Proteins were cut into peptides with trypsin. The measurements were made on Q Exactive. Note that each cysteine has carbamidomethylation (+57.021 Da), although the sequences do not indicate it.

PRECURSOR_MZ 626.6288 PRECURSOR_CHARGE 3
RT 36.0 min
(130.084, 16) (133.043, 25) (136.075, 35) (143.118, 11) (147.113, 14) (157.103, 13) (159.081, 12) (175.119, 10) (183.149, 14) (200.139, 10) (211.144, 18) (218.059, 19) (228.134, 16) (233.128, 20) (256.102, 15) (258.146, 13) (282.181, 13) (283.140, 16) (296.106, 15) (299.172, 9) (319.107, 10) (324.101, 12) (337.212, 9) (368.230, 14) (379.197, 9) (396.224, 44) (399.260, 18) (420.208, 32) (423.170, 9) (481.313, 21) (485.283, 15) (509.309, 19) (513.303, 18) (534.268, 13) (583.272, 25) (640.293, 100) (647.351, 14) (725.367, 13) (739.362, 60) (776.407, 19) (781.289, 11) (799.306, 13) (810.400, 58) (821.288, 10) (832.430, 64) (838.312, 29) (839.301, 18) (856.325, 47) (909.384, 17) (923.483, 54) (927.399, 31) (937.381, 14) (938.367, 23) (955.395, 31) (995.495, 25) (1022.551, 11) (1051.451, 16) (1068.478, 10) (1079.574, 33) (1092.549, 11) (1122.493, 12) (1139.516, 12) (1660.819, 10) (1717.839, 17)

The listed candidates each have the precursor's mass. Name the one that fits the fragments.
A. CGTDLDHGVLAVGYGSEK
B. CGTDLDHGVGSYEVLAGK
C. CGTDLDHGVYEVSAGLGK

Chosen: A (CGTDLDHGVLAVGYGSEK). Number of matched b and y ions: 18 for A, 11 for B and 11 for C.

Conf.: 0.99
Annotation:
y1-NH3	130.084
a1	133.043
immonium Y	136.075
y1	147.113
b2	218.059
AVG internal	228.134
y2-H2O	258.146
b3	319.107
y4	420.208
y5	583.272
y6	640.293
y7	739.362
b7-H2O	781.289
b7	799.306
y8	810.400
b8-H2O	838.312
b8	856.325
y9	923.483
a9	927.399
b9-H2O	937.381
b9	955.395
y10	1022.551
b10	1068.478
y11	1079.574
b11	1139.516
y16	1660.819
y17	1717.839